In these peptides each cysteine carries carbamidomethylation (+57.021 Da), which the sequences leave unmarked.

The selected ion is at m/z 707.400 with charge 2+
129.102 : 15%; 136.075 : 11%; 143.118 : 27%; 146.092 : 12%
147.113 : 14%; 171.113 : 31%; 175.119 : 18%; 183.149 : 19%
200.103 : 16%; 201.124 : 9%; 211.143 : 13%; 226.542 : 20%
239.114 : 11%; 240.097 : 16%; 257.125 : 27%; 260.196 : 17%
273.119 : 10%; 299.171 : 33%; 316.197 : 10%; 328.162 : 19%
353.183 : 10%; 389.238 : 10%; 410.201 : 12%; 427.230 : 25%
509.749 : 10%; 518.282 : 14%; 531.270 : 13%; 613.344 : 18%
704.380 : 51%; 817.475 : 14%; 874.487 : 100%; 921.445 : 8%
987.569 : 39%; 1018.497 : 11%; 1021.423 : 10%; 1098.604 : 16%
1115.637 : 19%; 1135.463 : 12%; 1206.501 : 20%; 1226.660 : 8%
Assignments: y(8) (874.487), y(6) (704.380), y(9) (987.569), b(3) (299.171), b(2) (171.113), a(2) (143.118), int(QQ) (257.125), b(4) (427.230), int(AQQ) (328.162), y(10) (1115.637), y(11)-H2O++ (613.344), y(2) (260.196), int(AQ) (200.103), y(10)-NH3 (1098.604), y(1)-H2O (129.102), y(1) (147.113), y(4) (518.282), b(4)-NH3 (410.201), y(3) (389.238), int(IS) (201.124), y(11)-NH3 (1226.660)
Likeliest peptide: VAQQIGISVEELK
Match confidence: very strong, 99%
Mods: none
Theoretical neutral mass: 1412.7875 Da
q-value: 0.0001
Organism: Fervidobacterium pennivorans
Peptide ends: one end was not made by the enzyme

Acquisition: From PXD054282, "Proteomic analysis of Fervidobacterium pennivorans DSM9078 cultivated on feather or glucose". The sample was sourced from Fervidobacterium pennivorans DSM 9078. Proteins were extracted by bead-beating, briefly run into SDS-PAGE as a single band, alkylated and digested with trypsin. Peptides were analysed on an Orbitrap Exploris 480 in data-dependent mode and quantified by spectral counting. Recorded for this sample: strain: DSM 9078; genome: CP003260. The peptides result from digestion with trypsin. Measured on Orbitrap Exploris 480.